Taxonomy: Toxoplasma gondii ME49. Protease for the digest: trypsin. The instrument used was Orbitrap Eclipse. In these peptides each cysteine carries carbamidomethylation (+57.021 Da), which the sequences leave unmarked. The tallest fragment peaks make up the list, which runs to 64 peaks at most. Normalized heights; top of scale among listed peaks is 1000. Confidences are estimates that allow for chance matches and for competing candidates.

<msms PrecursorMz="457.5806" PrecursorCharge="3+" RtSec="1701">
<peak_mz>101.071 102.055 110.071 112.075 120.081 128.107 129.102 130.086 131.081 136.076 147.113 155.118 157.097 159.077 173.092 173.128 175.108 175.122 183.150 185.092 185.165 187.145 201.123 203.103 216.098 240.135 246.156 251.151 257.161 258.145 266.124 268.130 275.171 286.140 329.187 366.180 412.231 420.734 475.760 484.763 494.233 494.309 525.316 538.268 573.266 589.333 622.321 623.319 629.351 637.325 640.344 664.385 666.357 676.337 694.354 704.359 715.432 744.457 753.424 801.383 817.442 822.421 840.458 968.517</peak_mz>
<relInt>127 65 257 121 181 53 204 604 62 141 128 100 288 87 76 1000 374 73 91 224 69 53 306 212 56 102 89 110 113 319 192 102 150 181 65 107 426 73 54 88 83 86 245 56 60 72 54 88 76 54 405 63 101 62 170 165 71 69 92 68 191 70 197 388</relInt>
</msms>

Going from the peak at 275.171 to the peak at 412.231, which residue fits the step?
The peaks are 137.060 apart, matching histidine (H) with residue mass 137.059.

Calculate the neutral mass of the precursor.
Applying (m/z − 1.00728) × 3 yields 1369.720 Da.

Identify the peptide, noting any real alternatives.
TTTVGASIDIHQK
Match probability: 99%

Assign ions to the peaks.
173.128: int. TV-CO, 130.086: y(1)-NH3, 412.231: y(3), 640.344: y(5), 968.517: y(9), 175.108: a(2), 258.145: y(2)-NH3, 201.123: int. TV, 157.097: int. VG, 110.071: imm H, 525.316: y(4), 185.092: b(2)-H2O, 203.103: b(2), 129.102: y(1)-H2O, 840.458: y(7), 266.124: int. HQ, 286.140: b(3)-H2O, 275.171: y(2), 147.113: y(1), 101.071: imm Q, 257.161: y(2)-H2O, 251.151: int. IH, 366.180: int. DIH, 753.424: y(6), 484.763: y(9)++, 623.319: y(5)-NH3, 159.077: int. AS, 494.233: int. DIHQ, 420.734: y(7)++, 131.081: int. AS-CO, 216.098: int. GAS, 475.760: y(9)-H2O++

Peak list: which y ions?
y1, y2, y3, y4, y5, y6, y7 and y9.

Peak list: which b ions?
b2.

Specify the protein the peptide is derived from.
Minor histocompatibility antigen h13, putative (TGME49_237150, S8GDV7), residues 320 to 332.